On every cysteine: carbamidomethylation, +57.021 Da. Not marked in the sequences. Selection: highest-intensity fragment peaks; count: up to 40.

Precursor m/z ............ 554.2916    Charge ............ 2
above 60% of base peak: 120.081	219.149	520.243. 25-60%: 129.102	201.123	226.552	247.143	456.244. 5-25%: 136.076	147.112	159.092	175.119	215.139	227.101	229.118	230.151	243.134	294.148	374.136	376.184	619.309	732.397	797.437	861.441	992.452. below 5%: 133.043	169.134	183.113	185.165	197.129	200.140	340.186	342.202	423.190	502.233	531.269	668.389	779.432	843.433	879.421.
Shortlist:
#1 FVEIVPEM(ox)K: 0.99
Chemical formula: C51H82N10O15S; Theoretical neutral mass: 1106.5682 Da; Error: +0.4 ppm; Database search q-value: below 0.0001; From protein: Metal-dependent carboxypeptidase (Ferpe_0864, H9UBT5); Organism: Fervidobacterium pennivorans; Precursor neutral mass: 1106.569 Da; Residues the ladder does not order: F1-V2
Ions assigned:
147.112: y1+
294.148: y2+
423.190: y3+
520.243: y4+
619.309: y5+
732.397: y6+
861.441: y7+
247.143: b2+
376.184: b3+
129.102: y1-H2O+
230.151: y2-CH4SO+
456.244: y4-CH4SO+
502.233: y4-H2O+
797.437: y7-CH4SO+
843.433: y7-H2O+
219.149: a2+
169.134: int(VP-CO)
197.129: int(VP)
201.123: int(VE-CO)
215.139: int(EI-CO)
227.101: int(PE)
229.118: int(VE)
243.134: int(EI)
342.202: int(VEI)
374.136: int(PEM(ox))
120.081: F immonium

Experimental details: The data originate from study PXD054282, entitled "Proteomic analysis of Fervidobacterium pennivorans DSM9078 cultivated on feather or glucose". The sample is from Fervidobacterium pennivorans DSM 9078. Sample details: strain: DSM 9078; genome: CP003260. The protease here was trypsin. The mass spectrometer used for acquisition was Orbitrap Exploris 480.